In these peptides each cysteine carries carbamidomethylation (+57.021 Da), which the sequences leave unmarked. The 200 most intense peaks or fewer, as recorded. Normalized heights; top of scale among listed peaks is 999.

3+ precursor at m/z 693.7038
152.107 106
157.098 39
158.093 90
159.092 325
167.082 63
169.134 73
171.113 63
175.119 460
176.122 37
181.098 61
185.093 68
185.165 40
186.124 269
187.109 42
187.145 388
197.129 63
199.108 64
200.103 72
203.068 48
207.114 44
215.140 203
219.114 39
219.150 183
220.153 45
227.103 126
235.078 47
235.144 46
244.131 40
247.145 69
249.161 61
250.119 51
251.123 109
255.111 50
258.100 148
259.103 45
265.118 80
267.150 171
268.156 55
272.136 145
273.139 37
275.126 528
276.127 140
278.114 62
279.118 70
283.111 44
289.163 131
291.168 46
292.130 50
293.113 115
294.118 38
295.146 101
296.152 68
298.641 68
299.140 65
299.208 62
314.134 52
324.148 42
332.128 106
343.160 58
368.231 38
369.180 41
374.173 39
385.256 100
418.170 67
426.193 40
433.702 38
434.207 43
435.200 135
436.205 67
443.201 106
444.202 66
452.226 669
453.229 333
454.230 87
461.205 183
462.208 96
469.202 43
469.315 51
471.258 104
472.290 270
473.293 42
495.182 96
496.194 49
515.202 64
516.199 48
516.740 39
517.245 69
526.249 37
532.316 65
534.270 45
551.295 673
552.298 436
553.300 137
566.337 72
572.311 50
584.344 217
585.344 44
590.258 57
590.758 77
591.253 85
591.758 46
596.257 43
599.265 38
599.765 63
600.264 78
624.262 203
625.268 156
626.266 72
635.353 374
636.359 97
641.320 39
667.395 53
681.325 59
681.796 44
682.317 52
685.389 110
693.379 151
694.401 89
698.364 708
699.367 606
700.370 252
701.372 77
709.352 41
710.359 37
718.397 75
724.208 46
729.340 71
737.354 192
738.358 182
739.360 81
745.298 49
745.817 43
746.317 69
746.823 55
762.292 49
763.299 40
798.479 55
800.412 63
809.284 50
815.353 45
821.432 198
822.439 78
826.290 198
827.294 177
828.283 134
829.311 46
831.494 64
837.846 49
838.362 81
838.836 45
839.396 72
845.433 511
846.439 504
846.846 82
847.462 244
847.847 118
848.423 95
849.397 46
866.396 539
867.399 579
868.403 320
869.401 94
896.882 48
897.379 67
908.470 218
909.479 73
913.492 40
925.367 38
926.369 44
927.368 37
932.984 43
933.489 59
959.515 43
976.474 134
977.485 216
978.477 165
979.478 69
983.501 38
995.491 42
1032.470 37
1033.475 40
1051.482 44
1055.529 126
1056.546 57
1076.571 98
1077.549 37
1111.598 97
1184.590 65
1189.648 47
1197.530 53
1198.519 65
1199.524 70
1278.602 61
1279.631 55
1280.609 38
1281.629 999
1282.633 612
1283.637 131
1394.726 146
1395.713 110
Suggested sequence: LTN[Deamidated]GLGKIPEFSWYSPLR
Match probability: 70%
Also possible: none in contention
Measured neutral mass: 2078.090 Da
Annotated peaks:
  158.09 y1-NH3
  159.09 imm. W
  175.12 y1
  176.12 y1 13C
  187.15 a2
  197.13 b2-H2O
  215.14 b2
  299.21 internal LGK
  343.16 internal N[Deamidated]GLG
  368.23 y3-NH3
  369.18 b4-H2O
  374.17 internal PEF
  385.26 y3
  461.21 internal PEFS
  462.21 internal PEFS 13C
  472.29 y4
  473.29 y4 13C
  635.35 y5
  636.36 y5 13C
  641.32 y10 2+
  685.39 b7
  798.48 b8
  821.43 y6
  822.44 y6 13C
  908.47 y7
  909.48 y7 13C
  932.98 y16 2+
  933.49 y16 2+ 13C
  983.50 y17 2+
  1055.53 y8
  1281.63 y10
  1282.63 y10 13C
  1283.64 y10 13C2
  1394.73 y11

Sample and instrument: The sample material stems from Bombyx mori. Recorded for this sample: material: whole animal; time: pupa, day 3 post-pupation; stage: pupa. Proteins were digested with trypsin. Recorded with HCD fragmentation (instrument: Orbitrap Exploris 480).